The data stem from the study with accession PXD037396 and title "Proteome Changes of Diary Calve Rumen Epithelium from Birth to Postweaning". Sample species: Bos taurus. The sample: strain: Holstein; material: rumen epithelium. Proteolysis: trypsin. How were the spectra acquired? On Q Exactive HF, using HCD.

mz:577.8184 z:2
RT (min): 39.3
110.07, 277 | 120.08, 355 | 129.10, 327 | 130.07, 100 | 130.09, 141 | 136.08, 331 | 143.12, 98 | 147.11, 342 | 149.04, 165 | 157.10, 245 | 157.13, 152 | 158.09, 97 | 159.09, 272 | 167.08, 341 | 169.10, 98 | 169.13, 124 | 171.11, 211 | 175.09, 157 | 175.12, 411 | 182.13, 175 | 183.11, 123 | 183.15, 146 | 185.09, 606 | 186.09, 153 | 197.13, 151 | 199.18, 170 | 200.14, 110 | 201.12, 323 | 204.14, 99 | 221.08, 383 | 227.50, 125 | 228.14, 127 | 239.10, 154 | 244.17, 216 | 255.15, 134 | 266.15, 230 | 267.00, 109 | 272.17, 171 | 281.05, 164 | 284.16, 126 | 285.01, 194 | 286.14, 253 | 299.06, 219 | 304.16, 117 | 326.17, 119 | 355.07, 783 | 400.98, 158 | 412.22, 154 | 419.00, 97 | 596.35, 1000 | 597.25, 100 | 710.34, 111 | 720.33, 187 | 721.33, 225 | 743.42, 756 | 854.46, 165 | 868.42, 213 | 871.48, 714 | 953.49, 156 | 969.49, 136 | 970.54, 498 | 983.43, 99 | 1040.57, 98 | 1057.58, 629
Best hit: PSVQFPNLPR - 99%
Formula: C53H83N15O14
Calculated mass: 1153.6244 Da
Precursor error: -1.9 ppm
Matched intensity: 43%
Protein's organism: Bos taurus
Order not fixed by the main ion series: P6-L8
Marked peaks:
110.07, 277 (?) | 120.08, 355 (immonium F) | 129.10, 327 (?) | 130.07, 100 (?) | 130.09, 141 (?) | 136.08, 331 (?) | 143.12, 98 (?) | 147.11, 342 (?) | 149.04, 165 (?) | 157.10, 245 (a2) | 157.13, 152 (?) | 158.09, 97 (y1-NH3) | 159.09, 272 (?) | 167.08, 341 (b2-H2O) | 169.10, 98 (?) | 169.13, 124 (?) | 171.11, 211 (?) | 175.09, 157 (?) | 175.12, 411 (y1) | 182.13, 175 (?) | 183.11, 123 (?) | 183.15, 146 (?) | 185.09, 606 (b2) | 186.09, 153 (?) | 197.13, 151 (?) | 199.18, 170 (?) | 200.14, 110 (internal VQ-CO) | 201.12, 323 (?) | 204.14, 99 (?) | 221.08, 383 (?) | 227.50, 125 (?) | 228.14, 127 (internal VQ) | 239.10, 154 (?) | 244.17, 216 (?) | 255.15, 134 (y2-NH3) | 266.15, 230 (b3-H2O) | 267.00, 109 (?) | 272.17, 171 (y2) | 281.05, 164 (?) | 284.16, 126 (b3) | 285.01, 194 (?) | 286.14, 253 (?) | 299.06, 219 (?) | 304.16, 117 (?) | 326.17, 119 (?) | 355.07, 783 (?) | 400.98, 158 (?) | 412.22, 154 (b4) | 419.00, 97 (?) | 596.35, 1000 (y5) | 597.25, 100 (?) | 710.34, 111 (?) | 720.33, 187 (?) | 721.33, 225 (?) | 743.42, 756 (y6) | 854.46, 165 (?) | 868.42, 213 (?) | 871.48, 714 (y7) | 953.49, 156 (?) | 969.49, 136 (?) | 970.54, 498 (y8) | 983.43, 99 (?) | 1040.57, 98 (?) | 1057.58, 629 (y9)